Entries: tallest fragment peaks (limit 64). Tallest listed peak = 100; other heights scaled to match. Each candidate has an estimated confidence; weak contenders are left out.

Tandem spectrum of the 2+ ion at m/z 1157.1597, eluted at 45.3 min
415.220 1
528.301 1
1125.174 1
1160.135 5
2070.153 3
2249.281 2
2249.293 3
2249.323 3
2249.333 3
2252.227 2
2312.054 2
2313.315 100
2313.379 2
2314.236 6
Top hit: SDVIITPTITKDIVNIM(ox)KAPK
Confidence: 0.60
Ions assigned: 415.220: b(4); 528.301: b(5); 2070.153: b(19); 2313.315: precursor

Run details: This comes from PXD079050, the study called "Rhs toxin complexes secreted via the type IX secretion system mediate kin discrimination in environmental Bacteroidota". The origin of the sample is Chryseobacterium nematophagum. Sample details: material: culture supernatant (secreted proteins); genotype: wild type; time: overnight culture; extract: TCA precipitation. Digestion protease: trypsin. For these measurements the instrument was timsTOF HT.